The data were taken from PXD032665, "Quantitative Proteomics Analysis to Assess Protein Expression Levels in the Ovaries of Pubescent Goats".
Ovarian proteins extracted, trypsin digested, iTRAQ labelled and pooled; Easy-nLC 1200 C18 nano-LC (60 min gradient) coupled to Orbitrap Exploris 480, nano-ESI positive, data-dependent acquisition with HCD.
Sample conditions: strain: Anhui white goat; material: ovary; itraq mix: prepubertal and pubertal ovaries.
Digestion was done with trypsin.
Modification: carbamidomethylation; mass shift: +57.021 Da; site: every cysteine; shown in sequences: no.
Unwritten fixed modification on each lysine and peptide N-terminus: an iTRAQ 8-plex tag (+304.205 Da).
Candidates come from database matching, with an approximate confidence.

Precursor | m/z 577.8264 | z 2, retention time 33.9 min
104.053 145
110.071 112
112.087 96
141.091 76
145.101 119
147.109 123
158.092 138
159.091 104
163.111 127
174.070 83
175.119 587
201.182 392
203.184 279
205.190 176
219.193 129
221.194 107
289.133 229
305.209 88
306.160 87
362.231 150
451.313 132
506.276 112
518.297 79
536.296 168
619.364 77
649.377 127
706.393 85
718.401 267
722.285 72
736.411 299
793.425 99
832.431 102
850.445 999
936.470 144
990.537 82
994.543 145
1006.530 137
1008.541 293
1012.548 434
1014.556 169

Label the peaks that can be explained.
y1+ +R	175.119
y2+ +M	306.160
y4+ +SI	506.276
y5+ +L	619.364
y6+ +S	706.393
y7+ +S	793.425
b1+ +G	362.231
b3+ +SS	536.296
b4+ +L	649.377
b5+ +S	736.411
y1-NH3+	158.092
y2-NH3+	289.133
b3-H2O+	518.297
b5-H2O+	718.401
immonium M	104.053
immonium R-NH3	112.087

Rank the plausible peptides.
GSSLSIMR
Estimated probability: 99%

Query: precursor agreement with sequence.
theoretical_mz=577.8289; error=-4.3 ppm.

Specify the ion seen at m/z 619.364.
The peak at m/z 619.364 is the ion y5+, which here means the last 5 residues (LSIMR), charge 1+.